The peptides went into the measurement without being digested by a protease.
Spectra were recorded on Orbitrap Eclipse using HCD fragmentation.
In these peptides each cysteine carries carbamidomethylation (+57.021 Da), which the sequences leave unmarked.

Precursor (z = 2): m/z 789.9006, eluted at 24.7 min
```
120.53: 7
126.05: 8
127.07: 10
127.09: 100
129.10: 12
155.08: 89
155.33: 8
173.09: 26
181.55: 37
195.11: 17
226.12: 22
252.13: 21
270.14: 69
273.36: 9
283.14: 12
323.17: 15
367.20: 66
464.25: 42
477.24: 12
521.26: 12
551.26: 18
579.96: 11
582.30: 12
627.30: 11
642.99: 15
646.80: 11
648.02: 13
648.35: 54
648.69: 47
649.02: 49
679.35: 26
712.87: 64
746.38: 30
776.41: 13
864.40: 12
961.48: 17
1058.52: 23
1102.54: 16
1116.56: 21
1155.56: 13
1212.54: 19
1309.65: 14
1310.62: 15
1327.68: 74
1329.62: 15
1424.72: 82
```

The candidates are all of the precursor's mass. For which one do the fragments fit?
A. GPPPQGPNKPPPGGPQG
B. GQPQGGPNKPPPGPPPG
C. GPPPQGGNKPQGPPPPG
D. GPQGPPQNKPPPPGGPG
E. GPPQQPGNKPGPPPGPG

Choose C, GPPPQGGNKPQGPPPPG. Count of matched b and y ions: 6 for A, 8 for B, 14 for C, 5 for D and 8 for E.

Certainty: 99%
Ions assigned:
127.09  a2
155.08  b2
1424.72  y15
1327.68  y14
270.14  y3
367.20  y4
712.87  y15^2
464.25  y5
746.38  y8
173.09  y2
1058.52  b11
226.12  internal PQ
252.13  b3
551.26  internal PPQGGN
195.11  internal PP
1310.62  y14-NH3
323.17  internal PPQ
1309.65  b14
521.26  y6
283.14  internal PQG
477.24  b5